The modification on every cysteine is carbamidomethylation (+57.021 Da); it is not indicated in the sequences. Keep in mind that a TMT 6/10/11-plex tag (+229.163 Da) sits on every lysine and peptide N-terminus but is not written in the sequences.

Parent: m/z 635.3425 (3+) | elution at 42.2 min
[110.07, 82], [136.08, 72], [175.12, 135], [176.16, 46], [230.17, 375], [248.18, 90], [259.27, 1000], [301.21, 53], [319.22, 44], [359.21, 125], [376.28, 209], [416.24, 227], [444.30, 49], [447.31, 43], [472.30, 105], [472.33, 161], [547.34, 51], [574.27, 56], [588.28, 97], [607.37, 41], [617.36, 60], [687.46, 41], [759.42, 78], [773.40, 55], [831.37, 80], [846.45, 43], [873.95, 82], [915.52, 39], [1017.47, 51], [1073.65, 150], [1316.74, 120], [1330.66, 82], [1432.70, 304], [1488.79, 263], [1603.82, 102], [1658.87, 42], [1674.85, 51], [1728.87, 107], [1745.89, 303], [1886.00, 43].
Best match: AN(deam)GDQDEKDLLAR - near certain
Precursor mass error: +0.2 ppm
Intensity explained: 42%
Source protein: Bifunctional cytochrome P450/NADPH--P450 reductase 1 (cypD, O08394)
Location: 227-239
Precursor neutral mass: 1903.006 Da
Order not shown by the fragments: G3-D4, Q5-D6, E7-D9
Annotation: 175.12 (y1+) | 472.33 (y4+) | 1073.65 (y7+) | 1316.74 (y9+) | 1488.79 (y11+) | 1603.82 (y12+) | 301.21 (b1+) | 416.24 (b2+) | 588.28 (b4+) | 831.37 (b6+) | 1432.70 (b9+) | 773.40 (b10++) | 1658.87 (b11+) | 230.17 (whole tag)

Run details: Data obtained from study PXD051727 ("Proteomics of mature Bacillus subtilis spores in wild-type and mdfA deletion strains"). Taxonomy: Bacillus subtilis PY79. Conditions of this sample: strain: PY79; material: mature spores; extract: high pH reversed-phase peptide fraction; fraction: 1. The proteins were cleaved with trypsin. Acquisition was done on Orbitrap Fusion.